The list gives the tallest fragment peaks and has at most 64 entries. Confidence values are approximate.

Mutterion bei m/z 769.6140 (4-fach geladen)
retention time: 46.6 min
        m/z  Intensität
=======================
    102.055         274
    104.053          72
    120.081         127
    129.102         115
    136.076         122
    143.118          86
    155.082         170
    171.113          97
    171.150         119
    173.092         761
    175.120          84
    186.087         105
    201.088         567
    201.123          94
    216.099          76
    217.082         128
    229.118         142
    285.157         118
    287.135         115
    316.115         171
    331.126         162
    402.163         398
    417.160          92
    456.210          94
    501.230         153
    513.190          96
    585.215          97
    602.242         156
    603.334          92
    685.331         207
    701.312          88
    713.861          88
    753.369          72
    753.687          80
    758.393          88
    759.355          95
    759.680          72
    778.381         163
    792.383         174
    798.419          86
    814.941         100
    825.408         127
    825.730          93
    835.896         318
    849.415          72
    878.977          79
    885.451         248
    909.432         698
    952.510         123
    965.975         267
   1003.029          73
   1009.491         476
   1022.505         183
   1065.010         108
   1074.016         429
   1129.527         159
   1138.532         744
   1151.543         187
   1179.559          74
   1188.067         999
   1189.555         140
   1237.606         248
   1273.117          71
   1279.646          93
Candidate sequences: {"AEDTNAVVEESLFDEFKEHSISEFFR": 0.99}
PTMs: none
Chemical formula: C137H199N33O48
Bond coverage: 21 of 25
Organism: Methanococcus maripaludis
Neutral mass: 3074.427 Da
Order not shown by the fragments: A1-E2, S22-F25
Annotation:
y1+	175.120
y5+	685.331
y6+	798.419
y7+	885.451
y8+	1022.505
y9+	1151.543
y10+	1279.646
y11++	713.861
y12++	778.381
y13++	835.896
y14++	909.432
y15++	965.975
y16++	1009.491
y17++	1074.016
y18++	1138.532
y18+++	759.355
y19++	1188.067
y19+++	792.383
y20++	1237.606
y20+++	825.408
y21++	1273.117
b2+	201.088
b3+	316.115
b4+	417.160
b6+	602.242
b7+	701.312
y17-H2O++	1065.010
y18-H2O++	1129.527
y19-NH3++	1179.559
b5-H2O+	513.190
b6-NH3+	585.215
a2+	173.092
internal-AV-CO	143.118
internal-AV	171.113
internal-NA	186.087
internal-SL	201.123
internal-TN	216.099
internal-DT	217.082
internal-VE	229.118
internal-NAV	285.157
internal-TNA	287.135
internal-DTN	331.126
internal-DTNA	402.163
immonium E	102.055
immonium F	120.081

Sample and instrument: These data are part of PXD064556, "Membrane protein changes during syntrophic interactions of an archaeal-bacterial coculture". The study's record names Nitratidesulfovibrio vulgaris str. Hildenborough and Methanococcus maripaludis S2. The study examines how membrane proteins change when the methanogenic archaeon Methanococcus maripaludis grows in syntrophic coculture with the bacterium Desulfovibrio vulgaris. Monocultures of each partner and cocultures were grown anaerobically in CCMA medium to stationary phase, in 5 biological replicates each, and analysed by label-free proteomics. The sample: treatment: monoculture; material: whole cells; medium: CCMA medium, anaerobic, 37 °C; time: stationary phase. Cleaved with trypsin. The peptide ions were fragmented by HCD; the mass spectrometer was Orbitrap Exploris 480.